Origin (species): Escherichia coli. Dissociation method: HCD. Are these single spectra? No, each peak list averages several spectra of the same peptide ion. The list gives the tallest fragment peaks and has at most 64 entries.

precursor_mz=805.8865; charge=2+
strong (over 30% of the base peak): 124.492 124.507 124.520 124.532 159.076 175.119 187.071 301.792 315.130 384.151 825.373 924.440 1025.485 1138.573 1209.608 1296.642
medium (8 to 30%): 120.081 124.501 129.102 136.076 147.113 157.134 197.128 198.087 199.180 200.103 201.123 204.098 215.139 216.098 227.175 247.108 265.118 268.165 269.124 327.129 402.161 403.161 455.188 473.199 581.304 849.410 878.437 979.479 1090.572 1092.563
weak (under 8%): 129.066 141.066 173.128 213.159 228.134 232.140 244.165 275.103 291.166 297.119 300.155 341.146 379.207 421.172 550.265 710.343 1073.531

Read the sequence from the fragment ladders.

In neutral form, the 2+ precursor at m/z 805.8865 has a mass of 1609.758 Da.

y ladder, read from the C-terminal end, beginning with water plus a proton (19.018):
y1 175.119: +156.101 = R
y2 232.140: +57.021 = G
y3 379.207: +147.067 = F
y5 581.304: +202.097 = possibly A + M, or C + V, or T + T (order not shown)
y6 710.343: +129.039 = E
y7 825.373: +115.030 = maybe D
y8 924.440: +99.067 = V
y9 1025.485: +101.045 = T
y10 1138.573: +113.088 = L/I
y11 1209.608: +71.035 = A
y12 1296.642: +87.034 = S
From the last y ion up to MH+: 314.12 = possibly Q + W (order not shown)

b ions in order from the N-terminus, measured from a proton (1.007):
b? 187.071: +186.064 = possibly W, or A + D, or E + G (order not shown)
b? 315.130: +128.059 = Q
b? 402.161: +87.031 = S
b? 473.199: +71.038 = A

Partial sequence: (186.064 Da)QSALTV(115.030 Da)E(202.097 Da)FGR. Each L may be isoleucine.

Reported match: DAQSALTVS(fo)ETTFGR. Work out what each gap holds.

- DA: calculated 186.064, observed 186.064
- S(fo): calculated 115.027, observed 115.030
- TT: calculated 202.095, observed 202.097
Peptide mass: 1609.758 Da (calculated).

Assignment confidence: near certain
Fragment assignments: 175.119 is y(1), 232.140 is y(2), 379.207 is y(3), 581.304 is y(5), 710.343 is y(6), 825.373 is y(7), 924.440 is y(8), 1025.485 is y(9), 1138.573 is y(10), 1209.608 is y(11), 1296.642 is y(12), 187.071 is b(2), 315.130 is b(3), 402.161 is b(4), 473.199 is b(5), 297.119 is b(3)-H2O, 384.151 is b(4)-H2O, 455.188 is b(5)-H2O, 159.076 is a(2), 173.128 is internal-TV-CO, 197.128 is internal-LT-H2O, 198.087 is internal-QS-H2O, 200.103 is internal-AQ, 201.123 is internal-TV, 215.139 is internal-LT, 216.098 is internal-QS, 120.081 is imm(F)